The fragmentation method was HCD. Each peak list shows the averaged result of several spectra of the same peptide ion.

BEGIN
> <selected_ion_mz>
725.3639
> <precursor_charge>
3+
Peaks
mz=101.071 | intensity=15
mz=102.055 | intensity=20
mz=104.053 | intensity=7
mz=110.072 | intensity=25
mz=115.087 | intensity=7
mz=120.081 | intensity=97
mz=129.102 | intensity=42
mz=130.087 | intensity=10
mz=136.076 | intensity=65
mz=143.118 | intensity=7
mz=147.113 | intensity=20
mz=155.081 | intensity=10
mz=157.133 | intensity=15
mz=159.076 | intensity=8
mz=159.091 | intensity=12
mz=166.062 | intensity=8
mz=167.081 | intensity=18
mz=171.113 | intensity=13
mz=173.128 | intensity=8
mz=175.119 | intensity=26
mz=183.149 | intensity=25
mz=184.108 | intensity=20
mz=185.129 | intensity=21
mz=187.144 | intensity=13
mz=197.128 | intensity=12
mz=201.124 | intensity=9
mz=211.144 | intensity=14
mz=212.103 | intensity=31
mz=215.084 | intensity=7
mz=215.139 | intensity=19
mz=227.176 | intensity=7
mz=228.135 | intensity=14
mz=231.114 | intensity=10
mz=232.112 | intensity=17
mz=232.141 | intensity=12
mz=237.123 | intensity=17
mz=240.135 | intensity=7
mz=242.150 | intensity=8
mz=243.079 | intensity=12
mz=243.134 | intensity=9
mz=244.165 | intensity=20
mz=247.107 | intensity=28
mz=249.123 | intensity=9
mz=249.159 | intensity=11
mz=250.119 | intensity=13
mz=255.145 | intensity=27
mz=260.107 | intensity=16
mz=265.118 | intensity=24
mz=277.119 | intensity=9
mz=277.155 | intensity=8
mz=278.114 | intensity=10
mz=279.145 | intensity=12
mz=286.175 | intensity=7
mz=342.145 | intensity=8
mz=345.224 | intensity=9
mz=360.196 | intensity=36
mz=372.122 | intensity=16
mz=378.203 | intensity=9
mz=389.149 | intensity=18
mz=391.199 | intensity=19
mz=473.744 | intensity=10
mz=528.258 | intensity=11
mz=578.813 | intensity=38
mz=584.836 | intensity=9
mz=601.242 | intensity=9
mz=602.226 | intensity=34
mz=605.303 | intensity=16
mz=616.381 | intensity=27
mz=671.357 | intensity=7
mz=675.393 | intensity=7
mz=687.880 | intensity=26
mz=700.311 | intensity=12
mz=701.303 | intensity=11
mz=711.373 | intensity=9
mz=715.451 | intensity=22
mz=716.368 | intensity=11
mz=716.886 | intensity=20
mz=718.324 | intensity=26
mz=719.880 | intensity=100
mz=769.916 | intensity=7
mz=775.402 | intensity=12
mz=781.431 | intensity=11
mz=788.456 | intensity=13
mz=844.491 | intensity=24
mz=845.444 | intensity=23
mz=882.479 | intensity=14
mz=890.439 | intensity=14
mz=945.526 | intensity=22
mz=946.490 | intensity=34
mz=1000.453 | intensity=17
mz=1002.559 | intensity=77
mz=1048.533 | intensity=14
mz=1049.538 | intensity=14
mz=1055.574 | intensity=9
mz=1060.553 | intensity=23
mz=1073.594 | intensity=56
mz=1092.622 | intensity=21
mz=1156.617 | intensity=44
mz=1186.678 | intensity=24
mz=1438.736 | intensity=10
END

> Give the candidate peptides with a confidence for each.
QMEFTVPGGAPITGFLHM[Oxidation]PK
ID confidence: 99%
Not ruled out: none

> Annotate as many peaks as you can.
mz,ion
147.113,y1
244.165,y2
391.199,y3
528.258,y4
845.444,y7
946.490,y8
473.744,y8^2+
1156.617,y10
578.813,y10^2+
671.357,y13^2+
1438.736,y14
719.880,y14^2+
260.107,b2
389.149,b3
129.102,y1-H2O
130.087,y1-NH3
781.431,y7-CH4SO
882.479,y8-CH4SO
1092.622,y10-CH4SO
687.880,y14-CH4SO^2+
711.373,y14-NH3^2+
243.079,b2-NH3
372.122,b3-NH3
718.324,b6-H2O
1000.453,b10-H2O
101.071,a1
232.112,a2
212.103,internal-PGG
102.055,E immonium
104.053,M immonium
110.072,H immonium
120.081,F immonium

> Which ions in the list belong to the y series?
y1, y2, y3, y4, y7, y8, y10, y13 and y14.

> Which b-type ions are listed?
b2 and b3.

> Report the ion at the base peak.
Identity of m/z 719.880: y14^2+ - the last 14 residues (PGGAPITGFLHMPK), charge 2+.